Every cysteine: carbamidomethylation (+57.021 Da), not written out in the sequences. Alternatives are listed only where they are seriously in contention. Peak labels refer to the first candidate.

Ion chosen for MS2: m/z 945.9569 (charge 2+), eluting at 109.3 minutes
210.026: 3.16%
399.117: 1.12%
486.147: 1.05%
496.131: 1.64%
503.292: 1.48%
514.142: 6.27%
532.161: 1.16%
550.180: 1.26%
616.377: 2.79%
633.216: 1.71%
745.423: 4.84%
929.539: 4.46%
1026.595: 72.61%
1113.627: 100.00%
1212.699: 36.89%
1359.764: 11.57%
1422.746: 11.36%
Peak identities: 1113.63 y11 | 1026.60 y10 | 1212.70 y12 | 1359.76 y13 | 514.14 b5-18 | 745.42 y7 | 929.54 y9 | 616.38 y6 | 503.29 y5 | 532.16 b5 | 399.12 b4-18
Candidate sequences:
- EDGDDFVSPALELSGALR 0.90
Modified residues: none; Bond coverage: 8 of 17; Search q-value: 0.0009; From protein: Nidogen-1 (NID1, P14543); Residues: 47-64; Neutral mass: 1889.899 Da; Termini: one end was not made by the enzyme

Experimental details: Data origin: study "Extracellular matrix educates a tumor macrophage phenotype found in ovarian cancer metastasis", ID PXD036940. Organism: Homo sapiens. Proteolysis: trypsin. Recorded on Q Exactive.